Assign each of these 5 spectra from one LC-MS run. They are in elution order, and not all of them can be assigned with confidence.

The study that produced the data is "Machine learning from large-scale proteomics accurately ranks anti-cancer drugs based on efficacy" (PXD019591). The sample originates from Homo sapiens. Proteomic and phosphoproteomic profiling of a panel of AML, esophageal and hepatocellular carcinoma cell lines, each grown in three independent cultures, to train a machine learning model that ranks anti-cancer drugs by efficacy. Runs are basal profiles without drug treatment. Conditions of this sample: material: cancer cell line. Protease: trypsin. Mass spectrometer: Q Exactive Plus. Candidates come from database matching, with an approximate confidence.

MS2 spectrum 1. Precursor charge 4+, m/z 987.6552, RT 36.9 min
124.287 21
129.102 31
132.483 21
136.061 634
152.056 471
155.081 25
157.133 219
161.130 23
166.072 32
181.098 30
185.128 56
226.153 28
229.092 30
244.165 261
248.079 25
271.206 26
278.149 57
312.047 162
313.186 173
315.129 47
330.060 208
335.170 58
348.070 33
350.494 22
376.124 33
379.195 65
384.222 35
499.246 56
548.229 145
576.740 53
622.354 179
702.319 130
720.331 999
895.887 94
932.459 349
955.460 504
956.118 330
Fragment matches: [(129.102, "y1-H2O"), (155.081, "PG internal"), (157.133, "a2"), (185.128, "b2"), (226.153, "y2-H2O"), (244.165, "y2"), (313.186, "b3"), (315.129, "QAD internal"), (376.124, "PPT(ph) internal"), (384.222, "b4"), (499.246, "b5"), (548.229, "y9++"), (576.740, "y10++"), (622.354, "y6-H3PO4"), (702.319, "y6-H2O"), (720.331, "y6"), (895.887, "b18-H3PO4++")]
Ranked matches:
- ALQADS(ph)PHSSSGMSEVHSPGEHSGQSQGPPT(ph)PPTT(ph)PK - 40%
- ALQADS(ph)PHSSSGMSEVHSPGEHSGQSQGPPT(ph)PPT(ph)TPK - 10%
- ALQADSPHSSSGMSEVHS(ph)PGEHSGQSQGPPT(ph)PPT(ph)TPK - 10%
- other - 40%

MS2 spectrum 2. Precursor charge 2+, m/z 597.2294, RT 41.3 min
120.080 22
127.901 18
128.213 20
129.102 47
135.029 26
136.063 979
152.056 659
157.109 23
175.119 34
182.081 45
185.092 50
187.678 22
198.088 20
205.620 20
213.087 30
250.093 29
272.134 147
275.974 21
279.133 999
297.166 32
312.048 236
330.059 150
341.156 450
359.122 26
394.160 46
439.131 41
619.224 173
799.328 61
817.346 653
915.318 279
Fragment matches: [(182.081, "y1"), (185.092, "DP-CO internal"), (213.087, "DP internal"), (272.134, "b2"), (279.133, "y2"), (341.156, "b3-H3PO4"), (394.160, "y3"), (439.131, "b3"), (619.224, "b5-H2O"), (817.346, "b7-H3PO4"), (915.318, "b7")]
Ranked matches:
- RDS(ph)PTYDPY - 99%
Bond coverage: 5 of 8

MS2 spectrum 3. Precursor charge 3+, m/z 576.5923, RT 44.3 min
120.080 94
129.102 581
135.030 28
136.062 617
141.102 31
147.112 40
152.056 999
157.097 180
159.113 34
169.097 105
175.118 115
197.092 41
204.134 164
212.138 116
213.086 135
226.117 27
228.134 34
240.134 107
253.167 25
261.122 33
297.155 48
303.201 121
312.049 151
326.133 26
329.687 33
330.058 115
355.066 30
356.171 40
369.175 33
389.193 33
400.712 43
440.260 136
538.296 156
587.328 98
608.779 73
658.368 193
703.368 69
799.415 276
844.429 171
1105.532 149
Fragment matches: [(120.080, "immonium F"), (129.102, "a2"), (147.112, "y1"), (157.097, "b2"), (204.134, "y2"), (228.134, "b3"), (297.155, "b4-H3PO4"), (303.201, "y3"), (329.687, "y6++"), (356.171, "AFH internal"), (440.260, "y4"), (587.328, "y5"), (608.779, "y12-H2O++"), (658.368, "y6"), (844.429, "y8"), (1105.532, "y11")]
Ranked matches:
- GVAS(ph)VESSSGEAFHVGK - 35%
- GVASVES(ph)SSGEAFHVGK - 35%
- GVASVESS(ph)SGEAFHVGK - 15%
- GVASVESSS(ph)GEAFHVGK - 15%

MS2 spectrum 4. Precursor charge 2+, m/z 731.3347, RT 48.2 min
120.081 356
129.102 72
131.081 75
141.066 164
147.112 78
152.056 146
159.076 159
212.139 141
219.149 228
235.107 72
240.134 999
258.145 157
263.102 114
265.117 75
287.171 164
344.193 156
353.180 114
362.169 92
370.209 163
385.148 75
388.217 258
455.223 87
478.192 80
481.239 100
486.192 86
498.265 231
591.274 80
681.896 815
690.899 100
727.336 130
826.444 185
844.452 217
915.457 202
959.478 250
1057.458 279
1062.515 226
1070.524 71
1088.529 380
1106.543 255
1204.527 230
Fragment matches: [(120.081, "immonium F"), (129.102, "y1-H2O"), (131.081, "a2"), (141.066, "b2-H2O"), (147.112, "y1"), (159.076, "b2"), (235.107, "FD-CO internal"), (240.134, "b3-H2O"), (258.145, "b3"), (263.102, "FD internal"), (287.171, "y3-H3PO4"), (362.169, "VFD internal"), (385.148, "y3"), (388.217, "y4-H3PO4"), (478.192, "FDTN internal"), (486.192, "y4"), (727.336, "y6"), (844.452, "y8-H3PO4"), (959.478, "y9-H3PO4"), (1057.458, "y9"), (1106.543, "y10-H3PO4"), (1204.527, "y10")]
Ranked matches:
- GTVFDTNIQTS(ph)AK - 98%
Bond coverage: 7 of 12

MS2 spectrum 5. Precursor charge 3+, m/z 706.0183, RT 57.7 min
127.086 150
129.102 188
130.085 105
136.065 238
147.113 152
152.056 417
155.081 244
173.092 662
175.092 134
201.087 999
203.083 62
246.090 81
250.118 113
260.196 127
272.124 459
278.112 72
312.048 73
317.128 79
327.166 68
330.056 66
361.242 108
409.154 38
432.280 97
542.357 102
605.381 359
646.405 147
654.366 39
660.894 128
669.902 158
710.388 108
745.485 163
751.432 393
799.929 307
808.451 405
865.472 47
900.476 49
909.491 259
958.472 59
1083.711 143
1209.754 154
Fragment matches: [(129.102, "y1-H2O"), (130.085, "y1-NH3"), (147.113, "y1"), (173.092, "a2"), (201.087, "b2"), (203.083, "AM internal"), (246.090, "MN internal"), (250.118, "NY-CO internal"), (260.196, "y2"), (272.124, "b3"), (278.112, "NY internal"), (317.128, "AMN internal"), (361.242, "y3"), (409.154, "MNY internal"), (432.280, "y4"), (542.357, "y10++"), (605.381, "y12-H3PO4++"), (646.405, "y6"), (654.366, "y12++"), (669.902, "y13-H3PO4++"), (710.388, "y13-NH3++"), (745.485, "y7"), (751.432, "y14-H3PO4++"), (808.451, "y15-H3PO4++"), (909.491, "y17-H3PO4++"), (958.472, "y17++"), (1083.711, "y10"), (1209.754, "y12-H3PO4")]
Ranked matches:
- AEAMNYEGS(ph)PIKVTLATLK - 99%
Bond coverage: 10 of 18